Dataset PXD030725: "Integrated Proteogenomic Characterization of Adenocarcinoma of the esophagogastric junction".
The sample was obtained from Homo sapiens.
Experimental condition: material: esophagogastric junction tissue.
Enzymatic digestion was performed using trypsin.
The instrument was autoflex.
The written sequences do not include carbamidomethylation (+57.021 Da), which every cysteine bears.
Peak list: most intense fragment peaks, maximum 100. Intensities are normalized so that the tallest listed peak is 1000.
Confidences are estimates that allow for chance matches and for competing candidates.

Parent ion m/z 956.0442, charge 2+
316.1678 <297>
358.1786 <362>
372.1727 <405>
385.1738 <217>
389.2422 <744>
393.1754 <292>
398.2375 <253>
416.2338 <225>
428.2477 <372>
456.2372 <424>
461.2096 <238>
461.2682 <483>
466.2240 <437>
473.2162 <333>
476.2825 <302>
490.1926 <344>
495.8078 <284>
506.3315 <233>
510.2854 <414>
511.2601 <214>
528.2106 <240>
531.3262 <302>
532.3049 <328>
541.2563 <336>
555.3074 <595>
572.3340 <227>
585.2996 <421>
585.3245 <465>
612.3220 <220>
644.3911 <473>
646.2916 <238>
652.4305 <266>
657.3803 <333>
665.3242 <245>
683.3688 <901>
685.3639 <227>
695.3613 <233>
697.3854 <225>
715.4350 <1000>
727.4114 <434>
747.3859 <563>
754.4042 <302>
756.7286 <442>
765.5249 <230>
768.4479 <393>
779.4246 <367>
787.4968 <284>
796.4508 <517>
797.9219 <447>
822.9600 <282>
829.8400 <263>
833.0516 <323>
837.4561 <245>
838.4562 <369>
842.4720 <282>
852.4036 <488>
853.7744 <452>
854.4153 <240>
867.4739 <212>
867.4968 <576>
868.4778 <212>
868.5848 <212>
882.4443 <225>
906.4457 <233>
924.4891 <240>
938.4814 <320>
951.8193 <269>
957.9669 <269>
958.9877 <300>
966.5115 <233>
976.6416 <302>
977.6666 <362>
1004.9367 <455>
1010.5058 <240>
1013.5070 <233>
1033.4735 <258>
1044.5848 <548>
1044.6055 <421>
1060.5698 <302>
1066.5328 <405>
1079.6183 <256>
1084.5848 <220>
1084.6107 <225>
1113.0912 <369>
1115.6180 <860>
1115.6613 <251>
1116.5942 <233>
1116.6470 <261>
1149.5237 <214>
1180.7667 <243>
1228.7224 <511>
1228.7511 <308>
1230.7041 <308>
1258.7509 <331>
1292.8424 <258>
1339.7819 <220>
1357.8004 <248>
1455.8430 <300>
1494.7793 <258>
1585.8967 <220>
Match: VNIEVQLASELAIAAIEK (prob. 0.90)
Formula: C85H147N21O28
Calculated mass: 1910.0724 Da
Precursor error: +0.7 ppm
Intensity explained: 25%
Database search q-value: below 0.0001
Observed mass: 1910.074 Da
Fragment matches:
389.2422: y3+
428.2477: a4+
456.2372: b4+
555.3074: b5+
644.3911: y6+
683.3688: b6+
715.4350: y7+
779.4246: b7-NH3+
796.4508: b7+
867.4968: b8+
1044.5848: y10+
1066.5328: b10-NH3+
1115.6180: y11+
1228.7224: y12+
1455.8430: y14+